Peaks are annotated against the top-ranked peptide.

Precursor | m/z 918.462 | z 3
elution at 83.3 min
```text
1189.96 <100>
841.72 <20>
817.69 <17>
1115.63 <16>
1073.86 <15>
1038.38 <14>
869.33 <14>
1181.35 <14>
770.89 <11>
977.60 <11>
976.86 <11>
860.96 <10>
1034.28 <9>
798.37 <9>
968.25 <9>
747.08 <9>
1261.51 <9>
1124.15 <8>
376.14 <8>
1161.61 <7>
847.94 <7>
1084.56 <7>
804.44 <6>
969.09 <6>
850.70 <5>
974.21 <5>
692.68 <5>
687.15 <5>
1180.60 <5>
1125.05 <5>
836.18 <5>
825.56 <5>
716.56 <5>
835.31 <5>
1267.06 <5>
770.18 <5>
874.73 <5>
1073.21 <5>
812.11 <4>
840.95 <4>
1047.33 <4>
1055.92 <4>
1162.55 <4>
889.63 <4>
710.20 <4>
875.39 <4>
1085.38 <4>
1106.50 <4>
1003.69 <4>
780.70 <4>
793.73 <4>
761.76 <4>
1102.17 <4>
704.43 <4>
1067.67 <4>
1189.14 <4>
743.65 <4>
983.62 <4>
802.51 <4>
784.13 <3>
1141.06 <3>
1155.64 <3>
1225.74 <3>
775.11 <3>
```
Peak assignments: y16++ (836.18), y19++ (976.86), y20++ (1034.28), y21++ (1084.56), y22++ (1141.06), y23++ (1189.96), b3 (376.14), b11 (1180.60), b19++ (1003.69), b22++ (1161.61), b23++ (1225.74), b23+++ (817.69), b24++ (1261.51), y19-H2O++ (968.25), b20-H2O++ or b20-NH3++ (1038.38)
Ranking: {"DPYPLTNPNAPLGHPGHLNSTQQATL": "99%"}
Modified residues: none | Calculated monoisotopic mass: 2752.3569 Da | Share of listed intensity explained: 41% | Bond coverage: 11 of 25 | Protein match: Sec14 cytosolic factor (sec14, Q10137) | Residues: 7-32 | Order not fixed by the main ion series: D1-Y3, P8-A10, L12-N19, S20-Q22, T25-L26

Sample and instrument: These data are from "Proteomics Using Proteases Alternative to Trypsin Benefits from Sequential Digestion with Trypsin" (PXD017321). The sample was obtained from Schizosaccharomyces pombe OY26. The instrument was LTQ Orbitrap Elite, and the fragmentation method was CID. Fragment masses are of low resolution, good to about 0.5 m/z.